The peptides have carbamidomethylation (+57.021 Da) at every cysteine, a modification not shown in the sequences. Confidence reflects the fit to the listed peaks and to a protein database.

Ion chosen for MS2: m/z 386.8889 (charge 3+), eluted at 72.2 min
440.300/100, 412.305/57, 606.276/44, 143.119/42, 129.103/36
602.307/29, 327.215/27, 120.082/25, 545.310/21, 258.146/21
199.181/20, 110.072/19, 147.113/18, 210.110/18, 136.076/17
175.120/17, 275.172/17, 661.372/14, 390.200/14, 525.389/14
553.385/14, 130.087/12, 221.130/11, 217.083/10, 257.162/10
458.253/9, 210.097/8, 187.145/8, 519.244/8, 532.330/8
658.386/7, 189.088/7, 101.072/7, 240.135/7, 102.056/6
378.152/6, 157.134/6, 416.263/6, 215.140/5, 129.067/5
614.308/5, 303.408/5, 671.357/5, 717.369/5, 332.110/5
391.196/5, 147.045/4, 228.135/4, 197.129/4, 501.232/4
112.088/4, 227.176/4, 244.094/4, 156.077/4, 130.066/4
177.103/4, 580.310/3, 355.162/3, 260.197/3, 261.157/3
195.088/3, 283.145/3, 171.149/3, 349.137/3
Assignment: RLGLLSEDQK
Match probability: 99%
PTMs: none; Monoisotopic mass: 1157.6404 Da; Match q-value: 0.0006; Source protein: GH23390p (Dmel\CG6028, Q95SI7); Residues: 20-29
What each peak is:
440.300/100 <b4>, 412.305/57 <a4>, 606.276/44 <y5>, 143.119/42 <unassigned>, 129.103/36 <y1-H2O>
602.307/29 <unassigned>, 327.215/27 <b3>, 120.082/25 <unassigned>, 545.310/21 <unassigned>, 258.146/21 <y2-NH3>
199.181/20 <unassigned>, 110.072/19 <unassigned>, 147.113/18 <y1>, 210.110/18 <unassigned>, 136.076/17 <unassigned>
175.120/17 <unassigned>, 275.172/17 <y2>, 661.372/14 <unassigned>, 390.200/14 <y3>, 525.389/14 <a5>
553.385/14 <b5>, 130.087/12 <y1-NH3>, 221.130/11 <unassigned>, 217.083/10 <unassigned>, 257.162/10 <y2-H2O>
458.253/9 <unassigned>, 210.097/8 <unassigned>, 187.145/8 <unassigned>, 519.244/8 <y4>, 532.330/8 <unassigned>
658.386/7 <unassigned>, 189.088/7 <unassigned>, 101.072/7 <imm(Q)>, 240.135/7 <unassigned>, 102.056/6 <imm(E)>
378.152/6 <unassigned>, 157.134/6 <unassigned>, 416.263/6 <unassigned>, 215.140/5 <unassigned>, 129.067/5 <unassigned>
614.308/5 <unassigned>, 303.408/5 <unassigned>, 671.357/5 <unassigned>, 717.369/5 <unassigned>, 332.110/5 <internal SED>
391.196/5 <unassigned>, 147.045/4 <unassigned>, 228.135/4 <unassigned>, 197.129/4 <unassigned>, 501.232/4 <y4-H2O>
112.088/4 <imm(R-NH3)>, 227.176/4 <unassigned>, 244.094/4 <unassigned>, 156.077/4 <unassigned>, 130.066/4 <unassigned>
177.103/4 <unassigned>, 580.310/3 <unassigned>, 355.162/3 <unassigned>, 260.197/3 <unassigned>, 261.157/3 <unassigned>
195.088/3 <unassigned>, 283.145/3 <unassigned>, 171.149/3 <unassigned>, 349.137/3 <unassigned>

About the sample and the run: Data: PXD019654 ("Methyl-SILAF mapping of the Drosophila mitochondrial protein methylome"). Origin (species): Drosophila melanogaster. The digesting enzyme was trypsin. Fragmentation: HCD.